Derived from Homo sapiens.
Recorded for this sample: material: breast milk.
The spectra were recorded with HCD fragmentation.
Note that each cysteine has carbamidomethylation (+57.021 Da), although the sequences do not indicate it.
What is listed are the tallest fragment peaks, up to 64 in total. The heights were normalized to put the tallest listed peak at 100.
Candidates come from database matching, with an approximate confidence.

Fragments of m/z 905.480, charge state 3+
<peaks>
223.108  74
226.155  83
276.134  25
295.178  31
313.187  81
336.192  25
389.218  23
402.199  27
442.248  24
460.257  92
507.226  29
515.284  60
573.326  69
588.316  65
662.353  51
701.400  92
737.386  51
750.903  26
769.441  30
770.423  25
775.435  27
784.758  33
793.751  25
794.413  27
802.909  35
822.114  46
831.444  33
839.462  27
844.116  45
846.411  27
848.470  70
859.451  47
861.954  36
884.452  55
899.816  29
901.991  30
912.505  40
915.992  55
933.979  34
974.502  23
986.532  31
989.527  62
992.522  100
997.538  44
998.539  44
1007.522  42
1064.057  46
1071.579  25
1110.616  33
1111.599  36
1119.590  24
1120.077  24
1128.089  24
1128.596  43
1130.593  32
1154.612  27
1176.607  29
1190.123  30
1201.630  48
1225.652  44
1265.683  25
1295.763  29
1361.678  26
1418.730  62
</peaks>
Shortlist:
1. SPKFQLFGSPSGQKDLLFKDSAIGF (high, 99%)
Elemental formula: C127H192N30O36
Calculated monoisotopic mass: 2713.4116 Da
Share of listed intensity explained: 68%
Backbone bonds with an ion: 17 of 24
Protein: Lactotransferrin (LTF, P02788)
Organism: Homo sapiens
Neutral mass: 2713.418 Da
Fragment matches:
m/z 223.11: y2
m/z 226.16: int PK
m/z 276.13: int FQ
m/z 295.18: b3-H2O
m/z 313.19: b3
m/z 336.19: y3
m/z 389.22: y4-H2O
m/z 402.20: int KDSA
m/z 442.25: b4-H2O
m/z 460.26: b4
m/z 588.32: b5
m/z 701.40: b6
m/z 737.39: y7
m/z 802.91: b15(2+)
m/z 831.44: b7-NH3
m/z 844.12: y23(3+)
m/z 848.47: b7
m/z 859.45: b16(2+)
m/z 861.95: y16(2+)
m/z 884.45: y8
m/z 915.99: b17(2+)
m/z 933.98: y18(2+)
m/z 974.50: b9-H2O
m/z 989.53: b18(2+)
m/z 992.52: b9
m/z 997.54: y9
m/z 998.54: y9+i
m/z 1007.52: y19(2+)
m/z 1064.06: y20(2+)
m/z 1110.62: y10
m/z 1128.09: y21(2+)
m/z 1128.60: y21(2+)+i
m/z 1154.61: b21(2+)
m/z 1176.61: b11
m/z 1190.12: b22(2+)
m/z 1201.63: y22(2+)
m/z 1225.65: y11
m/z 1265.68: y23(2+)
m/z 1361.68: b13